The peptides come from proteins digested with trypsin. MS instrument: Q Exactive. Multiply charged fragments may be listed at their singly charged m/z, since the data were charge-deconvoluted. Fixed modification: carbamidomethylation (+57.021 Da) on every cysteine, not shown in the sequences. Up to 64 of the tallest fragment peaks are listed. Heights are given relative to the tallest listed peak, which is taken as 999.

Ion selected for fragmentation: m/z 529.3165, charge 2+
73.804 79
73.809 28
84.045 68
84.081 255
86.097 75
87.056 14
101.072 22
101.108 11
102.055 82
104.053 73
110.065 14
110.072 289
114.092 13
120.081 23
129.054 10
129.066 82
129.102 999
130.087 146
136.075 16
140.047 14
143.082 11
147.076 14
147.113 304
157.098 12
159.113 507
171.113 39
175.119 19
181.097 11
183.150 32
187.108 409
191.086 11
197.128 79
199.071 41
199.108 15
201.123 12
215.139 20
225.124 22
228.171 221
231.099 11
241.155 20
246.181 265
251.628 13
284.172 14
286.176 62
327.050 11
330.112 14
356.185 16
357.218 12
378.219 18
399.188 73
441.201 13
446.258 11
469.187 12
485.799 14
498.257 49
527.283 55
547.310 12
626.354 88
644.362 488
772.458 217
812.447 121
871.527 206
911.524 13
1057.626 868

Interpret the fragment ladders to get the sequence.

The precursor, m/z 529.3165 with charge state 2+, has neutral mass 1056.618 Da.

y ladder from the C-terminus, baseline water + proton = 19.018:
y1 147.113: +128.095 = K
y2 246.181: +99.068 = V
y4 446.258: +200.077 = a gap that could be A + E
y5 547.310: +101.052 = T
y6 644.362: +97.052 = P
y7 772.458: +128.096 = K
y8 871.527: +99.069 = V
From the last y ion to the whole peptide (MH+): 186.10 = a gap that could be W, or S + V

b series from the N-terminal end, starting value H+ (1.007):
b2 187.108: +186.101 = a gap that could be S + V
b3 286.176: +99.068 = V
b? 812.447: +526.271 = a stretch that the mass alone does not identify
b? 911.524: +99.077 = V
Final b -> MH+ less water: 128.09 = K

Result: {186.101}VKPT{200.077}VK, incomplete where a mass is shown.

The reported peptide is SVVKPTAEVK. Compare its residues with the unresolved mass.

186.101: SV, 186.100 by calculation
200.077: AE, 200.080 by calculation
Its calculated mass is 1056.618 Da, and the precursor gives 1056.618.

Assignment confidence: very strong, 99%
Annotation: 129.10: y1-H2O | 1057.63: p | 159.11: a2 | 644.36: y6 | 187.11: b2 | 147.11: y1 | 246.18: y2 | 84.08: Imm-K-NH3 | 228.17: y2-H2O | 772.46: y7 | 871.53: y8 | 130.09: y1-NH3 | 812.45: b8 | 626.35: y6-H2O | 102.06: Imm-E | 399.19: internal-PTAE | 84.05: Imm-E-H2O | 286.18: b3 | 498.26: internal-PTAEV | 171.11: internal-PT-CO | 378.22: y7-NH3^2 | 199.11: internal-PT | 485.80: y9^2 | 911.52: b9 | 357.22: y3-H2O | 547.31: y5 | 446.26: y4 | 181.10: internal-PT-H2O | 101.11: Imm-K